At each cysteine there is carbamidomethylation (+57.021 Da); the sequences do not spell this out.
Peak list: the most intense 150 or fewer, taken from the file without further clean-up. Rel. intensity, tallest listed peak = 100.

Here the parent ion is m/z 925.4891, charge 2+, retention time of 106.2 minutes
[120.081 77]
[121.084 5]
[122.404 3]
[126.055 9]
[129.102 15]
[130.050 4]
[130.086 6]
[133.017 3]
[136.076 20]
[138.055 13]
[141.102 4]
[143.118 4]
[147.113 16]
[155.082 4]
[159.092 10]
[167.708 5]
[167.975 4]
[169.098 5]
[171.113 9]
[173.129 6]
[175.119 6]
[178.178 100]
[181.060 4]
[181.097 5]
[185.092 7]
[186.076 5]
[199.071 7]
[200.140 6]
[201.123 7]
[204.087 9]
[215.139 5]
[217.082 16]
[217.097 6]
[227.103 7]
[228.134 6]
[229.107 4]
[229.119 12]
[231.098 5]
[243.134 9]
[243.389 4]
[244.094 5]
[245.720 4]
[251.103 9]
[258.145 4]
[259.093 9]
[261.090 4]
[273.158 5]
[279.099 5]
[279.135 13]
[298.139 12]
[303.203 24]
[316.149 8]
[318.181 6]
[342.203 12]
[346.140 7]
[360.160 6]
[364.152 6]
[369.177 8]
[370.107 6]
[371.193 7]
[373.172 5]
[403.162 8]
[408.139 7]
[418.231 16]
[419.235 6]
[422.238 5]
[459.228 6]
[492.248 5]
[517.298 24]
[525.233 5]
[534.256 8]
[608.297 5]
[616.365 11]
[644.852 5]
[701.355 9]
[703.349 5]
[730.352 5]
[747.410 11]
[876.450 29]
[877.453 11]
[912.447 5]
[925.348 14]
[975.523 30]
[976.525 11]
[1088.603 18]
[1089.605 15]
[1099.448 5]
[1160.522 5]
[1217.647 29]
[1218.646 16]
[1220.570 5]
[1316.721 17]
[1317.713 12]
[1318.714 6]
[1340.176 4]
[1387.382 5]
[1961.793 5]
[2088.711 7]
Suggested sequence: LGFSEVELVQ(+0.98)MVVDGVK
Confidence: 99%
Chemical formula: C83H136N18O27S | Calculated mass: 1848.9543 Da | Mass error: +5.0 ppm | Explained intensity: 49% | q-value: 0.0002
Explained peaks:
- immonium F, 120.081
- immonium F iso1, 121.084
- y1-H2O, 129.102
- y1-NH3, 130.086
- a2, 143.118
- y1, 147.113
- b2, 171.113
- internal SEV-H2O, 298.139
- y3, 303.203
- internal SEV, 316.149
- b3, 318.181
- internal VEL, 342.203
- internal FSE-H2O, 346.140
- internal VQ(+0.98)M, 360.160
- internal FSE, 364.152
- internal VVDG, 371.193
- y4, 418.231
- y4 iso1, 419.235
- internal VQ(+0.98)MV, 459.228
- y5, 517.298
- b5, 534.256
- y6, 616.365
- y7, 747.410
- y8, 876.450
- y8 iso1, 877.453
- y9, 975.523
- y9 iso1, 976.525
- y10, 1088.603
- y10 iso1, 1089.605
- y11, 1217.647
- y11 iso1, 1218.646
- y12, 1316.721
- y12 iso1, 1317.713
- y12 iso2, 1318.714

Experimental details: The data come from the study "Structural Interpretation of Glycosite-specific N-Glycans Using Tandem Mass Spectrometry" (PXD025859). Proteins reduced (DTT), alkylated (iodoacetamide), trypsin digested twice, desalted on C18/HLB; intact glycopeptides enriched by Oasis MAX and/or ZIC-HILIC in different orders; some treated with exoglycosidases; LC-MS/MS on Orbitrap Fusion Lumos with stepped collision energy. Sample details: organism: Mus musculus; material: brain; treatment: sialidase. Proteolysis: trypsin. Note that the data were acquired on Orbitrap Fusion Lumos with HCD fragmentation.